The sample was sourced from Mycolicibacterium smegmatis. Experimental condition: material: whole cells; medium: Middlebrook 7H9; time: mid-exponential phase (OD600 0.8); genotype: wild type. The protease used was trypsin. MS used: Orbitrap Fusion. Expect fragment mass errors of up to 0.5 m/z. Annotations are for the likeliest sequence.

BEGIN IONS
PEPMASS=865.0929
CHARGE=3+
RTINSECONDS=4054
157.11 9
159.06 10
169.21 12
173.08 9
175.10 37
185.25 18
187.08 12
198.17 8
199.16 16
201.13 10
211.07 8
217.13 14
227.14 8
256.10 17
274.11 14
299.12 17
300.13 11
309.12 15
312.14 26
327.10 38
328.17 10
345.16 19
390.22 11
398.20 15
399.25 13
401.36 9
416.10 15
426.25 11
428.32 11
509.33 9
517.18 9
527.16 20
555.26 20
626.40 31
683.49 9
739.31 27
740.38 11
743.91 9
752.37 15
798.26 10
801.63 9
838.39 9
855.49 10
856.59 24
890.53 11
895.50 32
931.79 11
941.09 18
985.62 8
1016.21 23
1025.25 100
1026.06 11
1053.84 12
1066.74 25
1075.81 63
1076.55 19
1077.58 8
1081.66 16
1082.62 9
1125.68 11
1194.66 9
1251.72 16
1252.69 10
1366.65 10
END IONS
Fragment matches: 159.06 is a2 | 175.10 is y1 | 187.08 is b2 | 256.10 is b3-H2O | 274.11 is b3 | 312.14 is y2 | 327.10 is b4-H2O | 345.16 is b4 | 426.25 is b5-H2O | 555.26 is y5 | 626.40 is y6 or y13^2 | 739.31 is y7 | 740.38 is y7 isotope | 752.37 is y15^2 | 838.39 is y8 | 890.53 is y17^2 | 895.50 is y9 | 941.09 is y18^2 | 1016.21 is y20-H2O^2 | 1025.25 is y20^2 | 1066.74 is y21-H2O^2 | 1075.81 is y21^2 | 1081.66 is y11 | 1082.62 is y11 isotope | 1194.66 is y12 | 1251.72 is y13 | 1252.69 is y13 isotope | 1366.65 is y14
Ranked matches:
#1 EGSAVTPATFEHDGLSVGVLAGGEHR (confidence 99%)
PTMs: none | Calculated monoisotopic mass: 2592.2568 Da | Bond coverage: 18 of 25 | Protein's organism: Mycolicibacterium smegmatis | Measured neutral mass: 2592.257 Da | Stretches of unproven order: E1-G2, P7-A8, F10-E11, S16-V17, L20-A21, G22-E24